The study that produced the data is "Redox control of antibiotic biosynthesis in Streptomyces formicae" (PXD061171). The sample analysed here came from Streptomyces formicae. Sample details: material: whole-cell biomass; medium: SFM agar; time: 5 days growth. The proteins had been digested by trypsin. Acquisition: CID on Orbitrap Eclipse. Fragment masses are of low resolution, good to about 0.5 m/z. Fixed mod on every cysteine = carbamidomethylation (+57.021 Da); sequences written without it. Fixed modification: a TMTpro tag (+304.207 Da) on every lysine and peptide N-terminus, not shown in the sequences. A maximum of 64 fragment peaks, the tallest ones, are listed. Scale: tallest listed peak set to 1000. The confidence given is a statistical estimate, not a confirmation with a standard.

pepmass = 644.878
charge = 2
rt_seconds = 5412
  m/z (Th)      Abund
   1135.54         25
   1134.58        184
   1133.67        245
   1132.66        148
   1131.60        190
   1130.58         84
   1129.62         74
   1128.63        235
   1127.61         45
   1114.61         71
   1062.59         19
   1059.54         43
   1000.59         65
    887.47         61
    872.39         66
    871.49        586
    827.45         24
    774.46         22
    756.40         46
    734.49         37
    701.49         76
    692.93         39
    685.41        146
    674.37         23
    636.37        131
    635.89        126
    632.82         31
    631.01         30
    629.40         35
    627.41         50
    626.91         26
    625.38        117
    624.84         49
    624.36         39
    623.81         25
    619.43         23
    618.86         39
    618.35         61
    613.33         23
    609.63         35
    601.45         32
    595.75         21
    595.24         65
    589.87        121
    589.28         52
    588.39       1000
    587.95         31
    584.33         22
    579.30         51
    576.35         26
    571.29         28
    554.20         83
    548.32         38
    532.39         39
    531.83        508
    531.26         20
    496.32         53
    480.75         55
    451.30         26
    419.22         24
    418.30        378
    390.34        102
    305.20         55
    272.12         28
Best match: LPWWLNR, probability 0.99
Mods: only the fixed ones
Chemical formula: C57[13C]7H94N14[15N]2O12
Intensity explained: 44%
Bond coverage: 6 of 6
Fragment assignments: 588.39 = y4; 774.46 = y5; 871.49 = y6; 418.30 = b1; 701.49 = b3; 887.47 = b4; 1000.59 = b5; 1114.61 = b6; 272.12 = y2-NH3; 571.29 = y4-NH3; 756.40 = y5-H2O; 390.34 = a1; 635.89 = prec-H2O++; 419.22 = b1 isotope; 589.28 = y4 isotope; 872.39 = y6 isotope